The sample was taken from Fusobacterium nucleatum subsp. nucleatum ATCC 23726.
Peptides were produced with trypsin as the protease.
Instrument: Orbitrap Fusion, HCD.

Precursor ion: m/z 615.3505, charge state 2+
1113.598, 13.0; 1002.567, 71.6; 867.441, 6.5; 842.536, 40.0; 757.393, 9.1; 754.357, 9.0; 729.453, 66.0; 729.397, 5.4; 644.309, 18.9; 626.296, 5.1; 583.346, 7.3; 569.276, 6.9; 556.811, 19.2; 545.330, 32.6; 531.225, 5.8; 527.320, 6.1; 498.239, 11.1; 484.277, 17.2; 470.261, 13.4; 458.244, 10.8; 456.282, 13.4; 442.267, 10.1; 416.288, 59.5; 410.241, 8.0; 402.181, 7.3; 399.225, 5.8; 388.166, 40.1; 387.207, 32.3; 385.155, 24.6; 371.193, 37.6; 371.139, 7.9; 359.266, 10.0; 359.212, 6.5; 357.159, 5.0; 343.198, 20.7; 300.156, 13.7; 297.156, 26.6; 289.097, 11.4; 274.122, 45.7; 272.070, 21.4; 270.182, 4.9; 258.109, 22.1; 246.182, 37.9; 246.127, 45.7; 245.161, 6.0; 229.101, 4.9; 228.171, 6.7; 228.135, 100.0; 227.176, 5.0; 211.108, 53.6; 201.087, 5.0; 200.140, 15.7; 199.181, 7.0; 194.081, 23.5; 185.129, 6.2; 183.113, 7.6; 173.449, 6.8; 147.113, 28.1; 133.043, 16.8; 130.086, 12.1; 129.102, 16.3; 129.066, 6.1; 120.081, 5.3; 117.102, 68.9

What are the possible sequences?
1) VQC(+57.02)LIAEGLVK, probability 0.99

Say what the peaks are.
y1-18 129.102, y1-17 130.086, imm(C(cam)) 133.043, y1 147.113, int IA 185.129, int LI-28 199.181, a2 200.140, int AE 201.087, b2-17 211.108, int LI 227.176, b2 228.135, y2-18 228.171, int C(+57.02)L-28 246.127, y2 246.182, int AEG 258.109, int GLV 270.182, int C(+57.02)L 274.122, int QC(+57.02) 289.097, int EGL 300.156, y3 359.266, b3-17 371.139, int IAEG 371.193, int C(+57.02)LI 387.207, b3 388.166, int EGLV 399.225, int QC(+57.02)L 402.181, y4 416.288, int C(+57.02)LIA 458.244, y5-18 527.320, y5 545.330, y10-18^2 556.811, y7 729.453, y8 842.536, y9 1002.567, y10-17 1113.598

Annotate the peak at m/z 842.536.
The peak at m/z 842.536 is the ion y8, which here means the last 8 residues (LIAEGLVK), charge 1+.

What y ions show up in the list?
y1, y2, y3, y4, y5, y7, y8 and y9.